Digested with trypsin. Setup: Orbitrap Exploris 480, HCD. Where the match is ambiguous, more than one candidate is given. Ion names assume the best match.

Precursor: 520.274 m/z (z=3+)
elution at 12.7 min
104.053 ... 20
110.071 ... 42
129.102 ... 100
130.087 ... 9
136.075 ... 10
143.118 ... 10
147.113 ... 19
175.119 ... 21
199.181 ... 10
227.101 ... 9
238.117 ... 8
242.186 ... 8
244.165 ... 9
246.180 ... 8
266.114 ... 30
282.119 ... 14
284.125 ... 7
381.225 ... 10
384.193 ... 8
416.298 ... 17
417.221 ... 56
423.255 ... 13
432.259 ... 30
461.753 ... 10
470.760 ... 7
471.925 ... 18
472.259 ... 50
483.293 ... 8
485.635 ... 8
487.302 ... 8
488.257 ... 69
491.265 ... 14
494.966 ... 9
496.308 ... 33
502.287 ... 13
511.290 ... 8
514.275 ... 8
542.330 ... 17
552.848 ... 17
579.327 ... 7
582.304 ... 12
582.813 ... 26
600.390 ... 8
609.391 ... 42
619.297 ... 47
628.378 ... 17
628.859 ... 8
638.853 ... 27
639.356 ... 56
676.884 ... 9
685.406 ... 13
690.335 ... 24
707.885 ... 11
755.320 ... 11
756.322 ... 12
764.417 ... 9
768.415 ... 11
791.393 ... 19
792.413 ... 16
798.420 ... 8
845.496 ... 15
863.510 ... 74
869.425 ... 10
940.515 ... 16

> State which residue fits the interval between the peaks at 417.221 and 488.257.
For a gap of 71.036, the match is alanine (A), with residue mass 71.037.

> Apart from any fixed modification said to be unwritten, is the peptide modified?
No.

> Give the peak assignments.
b2++	129.102
y5	488.257
y4	417.221
y6	619.297
y7	690.335
y1	175.119
imm. M	104.053
b5	542.330
b9	940.515
b9-H2O++	461.753
b9++	470.760

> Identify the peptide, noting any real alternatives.
KKGIDPETAMAGANR (very high)

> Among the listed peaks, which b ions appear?
b2, b5 and b9.

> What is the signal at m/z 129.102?
m/z 129.102, ion b2++, the first 2 residues (KK), charge 2+.

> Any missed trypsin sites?
The missed-cleavage count is 2, with no cut after K1 and K2.